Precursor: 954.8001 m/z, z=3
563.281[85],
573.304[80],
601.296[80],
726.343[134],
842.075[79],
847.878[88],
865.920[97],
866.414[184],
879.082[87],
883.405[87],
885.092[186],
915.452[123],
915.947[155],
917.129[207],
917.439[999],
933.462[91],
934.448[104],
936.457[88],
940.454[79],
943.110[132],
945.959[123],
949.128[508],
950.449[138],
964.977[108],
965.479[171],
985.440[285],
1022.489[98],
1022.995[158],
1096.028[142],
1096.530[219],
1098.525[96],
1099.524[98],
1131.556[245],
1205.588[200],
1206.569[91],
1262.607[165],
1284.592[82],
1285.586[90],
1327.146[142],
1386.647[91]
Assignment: LPENFAFDVVHEC[Carbamidomethyl]AWGSRGSFIPAR (90%)
Molecular formula: C130H188N36O36S
Precursor mass error: +2.7 ppm
Explained intensity: 39%
Fragment annotation: 573.304 = a_5 | 601.296 = b_5 | 865.920 = y_15++ | 866.414 = y_15++ 13C | 915.452 = y_16++ | 915.947 = y_16++ 13C | 934.448 = b_8 | 949.128 = precursor-NH3+++ | 964.977 = y_17++ | 965.479 = y_17++ 13C | 1022.489 = y_18++ | 1022.995 = y_18++ 13C | 1096.028 = y_19++ | 1096.530 = y_19++ 13C | 1131.556 = y_20++

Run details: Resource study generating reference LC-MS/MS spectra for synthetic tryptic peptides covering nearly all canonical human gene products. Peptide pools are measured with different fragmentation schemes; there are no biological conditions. Experimental condition: run type: standard. The fragmentation method was HCD. These are synthetic peptides, not a digest.